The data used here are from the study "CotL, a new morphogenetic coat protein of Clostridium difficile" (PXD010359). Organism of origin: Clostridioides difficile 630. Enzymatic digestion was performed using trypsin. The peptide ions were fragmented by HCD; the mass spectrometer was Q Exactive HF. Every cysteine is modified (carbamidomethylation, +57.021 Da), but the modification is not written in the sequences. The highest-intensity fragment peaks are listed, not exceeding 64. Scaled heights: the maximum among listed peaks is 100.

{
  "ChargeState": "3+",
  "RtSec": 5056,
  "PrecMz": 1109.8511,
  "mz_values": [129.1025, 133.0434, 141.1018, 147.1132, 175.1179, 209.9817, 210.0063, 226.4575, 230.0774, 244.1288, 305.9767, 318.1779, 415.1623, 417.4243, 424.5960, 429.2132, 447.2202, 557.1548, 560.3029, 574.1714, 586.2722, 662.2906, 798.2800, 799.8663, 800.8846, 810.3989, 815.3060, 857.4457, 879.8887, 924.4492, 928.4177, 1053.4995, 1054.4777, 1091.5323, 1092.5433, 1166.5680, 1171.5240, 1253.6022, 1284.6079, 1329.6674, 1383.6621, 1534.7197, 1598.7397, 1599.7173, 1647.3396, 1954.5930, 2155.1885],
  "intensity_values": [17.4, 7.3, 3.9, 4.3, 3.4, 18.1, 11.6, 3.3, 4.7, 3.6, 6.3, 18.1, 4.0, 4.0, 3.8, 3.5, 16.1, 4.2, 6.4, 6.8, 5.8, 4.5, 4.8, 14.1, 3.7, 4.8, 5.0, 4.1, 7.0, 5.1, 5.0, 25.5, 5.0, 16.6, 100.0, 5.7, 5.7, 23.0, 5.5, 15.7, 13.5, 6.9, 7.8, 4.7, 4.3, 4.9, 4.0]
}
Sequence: NDNDDIQIKDIVSVCPTM(ox)SIENSYIEGNK
Confidence: almost certain, 99%
Calculated mass: 3326.5283 Da
Bonds covered: 15 of 28
Protein match: Spore coat protein (sipL, Q181G7)
Residues: 333-361
Precursor neutral mass: 3326.531 Da
Annotation: y1+ at 147.1132 | y3+ at 318.1779 | y4+ at 447.2202 | y5+ at 560.3029 | y7+ at 810.3989 | y8+ at 924.4492 | y10+ at 1166.5680 | y11+ at 1253.6022 | y14+ at 1598.7397 | y14++ at 799.8663 | y15++ at 879.8887 | b2+ at 230.0774 | b5+ at 574.1714 | b10+ at 1171.5240 | b10++ at 586.2722 | b11+ at 1284.6079 | b12+ at 1383.6621 | y1-H2O+ at 129.1025 | y2-NH3+ at 244.1288 | y4-H2O+ at 429.2132 | b5-NH3+ at 557.1548 | imm(C(cam)) at 133.0434